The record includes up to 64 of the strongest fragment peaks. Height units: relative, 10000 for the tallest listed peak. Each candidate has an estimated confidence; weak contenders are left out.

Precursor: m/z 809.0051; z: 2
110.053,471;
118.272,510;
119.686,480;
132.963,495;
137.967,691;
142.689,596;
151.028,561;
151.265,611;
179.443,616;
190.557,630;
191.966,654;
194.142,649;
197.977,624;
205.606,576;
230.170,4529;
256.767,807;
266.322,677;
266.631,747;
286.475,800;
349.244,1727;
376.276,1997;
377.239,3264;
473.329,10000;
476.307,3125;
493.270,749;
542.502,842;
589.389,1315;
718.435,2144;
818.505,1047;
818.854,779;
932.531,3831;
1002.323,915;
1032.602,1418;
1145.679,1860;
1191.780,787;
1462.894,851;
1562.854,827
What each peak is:
230.170  cleaved tag
349.244  a1
376.276  y1
377.239  b1
473.329  y2
476.307  b2
589.389  b3
718.435  b4
932.531  b6
Best hit: [TMT6plex]-FVIEVDVIPK[TMT6plex]
Estimated probability: 99%
Formula: C72[13C]8H131N13[15N]2O19
Calculated mass: 1615.9955 Da
Error: +0.1 ppm
Bond coverage: 7 of 9
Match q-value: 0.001
Stretches of unproven order: V5-D6, V7-I8

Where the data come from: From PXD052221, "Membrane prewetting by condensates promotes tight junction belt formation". The material is from Canis lupus familiaris. Experimental condition: strain: MDCK-II. Enzyme: trypsin. Mass spectrometer: Orbitrap Fusion Lumos.